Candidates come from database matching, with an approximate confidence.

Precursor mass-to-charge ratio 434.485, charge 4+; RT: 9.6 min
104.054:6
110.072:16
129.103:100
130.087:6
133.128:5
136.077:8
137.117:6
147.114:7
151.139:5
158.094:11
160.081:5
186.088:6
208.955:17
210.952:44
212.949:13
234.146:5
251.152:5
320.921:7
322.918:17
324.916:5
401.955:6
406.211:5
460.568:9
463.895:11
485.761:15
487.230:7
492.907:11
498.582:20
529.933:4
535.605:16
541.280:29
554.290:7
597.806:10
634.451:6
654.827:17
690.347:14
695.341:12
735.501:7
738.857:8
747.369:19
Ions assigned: 110.072 is imm. H, 129.103 is y1-H2O, 130.087 is y1-NH3, 147.114 is y1, 234.146 is y2, 406.211 is y14(4+), 460.568 is y12(3+), 485.761 is y8(2+), 498.582 is y13(3+), 541.280 is y14(3+), 554.290 is y9(2+), 597.806 is y10(2+), 654.827 is y11(2+), 690.347 is y12(2+), 738.857 is y13-NH3(2+), 747.369 is y13(2+)
Proposed sequence: IKNANSHHDRLSQSK
Probability: 99%
Chemical formula: C71H119N27O24
Calculated monoisotopic mass: 1733.8921 Da
Matched intensity: 55%
From protein: Rho GTPase-activating protein 15 (ARHGAP15, Q53QZ3)
Organism: Homo sapiens
Precursor neutral mass: 1733.911 Da
Stretches of unproven order: H8-Q13

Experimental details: This sample is of Homo sapiens origin. Experimental condition: extract: whole proteome; method: triplex SILAC (light/medium/heavy), basic reversed-phase fractionation, Q Exactive; silac mix: light DMSO, medium lenalidomide 1 uM, heavy lenalidomide 10 uM; fraction: 17. Digestion protease: trypsin. Fragmentation was carried out by HCD.